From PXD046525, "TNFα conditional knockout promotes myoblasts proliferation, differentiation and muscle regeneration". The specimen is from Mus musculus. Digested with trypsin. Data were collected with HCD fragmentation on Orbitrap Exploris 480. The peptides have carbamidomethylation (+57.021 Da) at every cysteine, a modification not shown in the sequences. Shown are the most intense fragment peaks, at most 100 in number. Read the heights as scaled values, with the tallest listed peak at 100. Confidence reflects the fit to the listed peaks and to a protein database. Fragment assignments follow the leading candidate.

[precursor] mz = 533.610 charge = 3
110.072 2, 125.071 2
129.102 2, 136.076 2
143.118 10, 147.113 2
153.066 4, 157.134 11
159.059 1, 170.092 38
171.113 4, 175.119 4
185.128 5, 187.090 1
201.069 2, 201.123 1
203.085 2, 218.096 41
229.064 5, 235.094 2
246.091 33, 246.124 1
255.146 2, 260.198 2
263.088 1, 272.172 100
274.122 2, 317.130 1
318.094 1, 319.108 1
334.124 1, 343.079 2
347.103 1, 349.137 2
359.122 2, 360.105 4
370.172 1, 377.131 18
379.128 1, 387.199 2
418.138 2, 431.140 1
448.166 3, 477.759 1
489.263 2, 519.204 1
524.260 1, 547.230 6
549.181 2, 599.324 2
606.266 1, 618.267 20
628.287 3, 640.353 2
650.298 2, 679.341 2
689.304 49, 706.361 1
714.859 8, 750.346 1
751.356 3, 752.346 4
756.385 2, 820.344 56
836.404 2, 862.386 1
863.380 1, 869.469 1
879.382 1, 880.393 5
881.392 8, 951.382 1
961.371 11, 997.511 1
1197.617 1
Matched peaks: 147.11 y1, 628.29 y5, 756.39 y6, 869.47 y7, 599.32 y10^2+, 679.34 y11^2+, 714.86 y12^2+, 171.11 b2, 129.10 y1-H2O, 477.76 b9-NH3^2+, 143.12 a2, 110.07 imm. H
Proposed sequence: AVACSLQIKPCHSK (highly likely)
Formula: C67H115N21O20S2
Measured neutral mass: 1597.808 Da
Another precursor seems to contribute: NMMAACDPR, 2+, precursor 533.22. Ions: 175.12 y1, 246.09 b2, 272.17 y2, 377.13 b3, 387.20 y3, 448.17 b4, 519.20 b5, 547.23 y4, 618.27 y5, 689.30 y6, 820.34 y7, 951.38 y8